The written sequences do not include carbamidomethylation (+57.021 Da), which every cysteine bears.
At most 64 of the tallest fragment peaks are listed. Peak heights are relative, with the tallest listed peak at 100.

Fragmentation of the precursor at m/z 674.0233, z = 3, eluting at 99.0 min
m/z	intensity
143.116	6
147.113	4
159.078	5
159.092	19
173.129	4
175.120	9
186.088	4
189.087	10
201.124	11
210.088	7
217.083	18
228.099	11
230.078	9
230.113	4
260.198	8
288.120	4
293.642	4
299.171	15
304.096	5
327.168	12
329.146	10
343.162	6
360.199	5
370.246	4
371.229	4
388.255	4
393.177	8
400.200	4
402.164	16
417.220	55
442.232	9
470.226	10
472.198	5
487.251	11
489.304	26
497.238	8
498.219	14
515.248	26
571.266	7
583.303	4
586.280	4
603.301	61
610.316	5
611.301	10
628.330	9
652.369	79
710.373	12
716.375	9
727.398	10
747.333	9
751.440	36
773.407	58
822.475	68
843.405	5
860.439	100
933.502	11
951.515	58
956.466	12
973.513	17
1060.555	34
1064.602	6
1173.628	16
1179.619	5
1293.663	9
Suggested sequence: SEANILVNDLEAVYTQLK
P(correct): 0.99
Mods: none
Precursor mass error: -2.2 ppm
Intensity explained: 53%
Bonds covered: 16 of 17
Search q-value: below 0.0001
Protein match: Sugar phosphate phosphatase (SMACR_08203, A0A8S8ZD29)
Measured neutral mass: 2019.048 Da
Peak labels:
143.116	6	unknown
147.113	4	y1
159.078	5	unknown
159.092	19	unknown
173.129	4	unknown
175.120	9	unknown
186.088	4	int(AN)
189.087	10	a2
201.124	11	unknown
210.088	7	unknown
217.083	18	b2
228.099	11	unknown
230.078	9	int(ND)
230.113	4	int(TQ)
260.198	8	y2
288.120	4	b3
293.642	4	unknown
299.171	15	int(ANI)
304.096	5	unknown
327.168	12	unknown
329.146	10	int(VND)
343.162	6	int(NDL)
360.199	5	unknown
370.246	4	y3-18
371.229	4	y3-17
388.255	4	y3
393.177	8	int(YTQ)
400.200	4	unknown
402.164	16	b4
417.220	55	unknown
442.232	9	int(LVND)
470.226	10	unknown
472.198	5	unknown
487.251	11	a5
489.304	26	y4
497.238	8	b5-18
498.219	14	b5-17
515.248	26	b5
571.266	7	unknown
583.303	4	unknown
586.280	4	unknown
603.301	61	unknown
610.316	5	b6-18
611.301	10	b6-17
628.330	9	b6
652.369	79	y5
710.373	12	b7-17
716.375	9	unknown
727.398	10	b7
747.333	9	unknown
751.440	36	y6
773.407	58	unknown
822.475	68	y7
843.405	5	unknown
860.439	100	unknown
933.502	11	y8-18
951.515	58	y8
956.466	12	b9
973.513	17	unknown
1060.555	34	unknown
1064.602	6	y9
1173.628	16	unknown
1179.619	5	y10
1293.663	9	y11
Another precursor seems to contribute: ASSVVDGMVLSLSGLWGGQR, charge 3, m/z 673.68; its peaks: b2 = 159.08, y1 = 175.12, y3 = 360.20, y4 = 417.22, y5 = 603.30, b8 = 747.33, y7 = 773.41, y8 = 860.44, y10 = 1060.56

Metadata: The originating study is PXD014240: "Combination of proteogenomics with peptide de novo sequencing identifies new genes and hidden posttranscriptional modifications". Sample source (organism): Sordaria macrospora. The protease used was trypsin.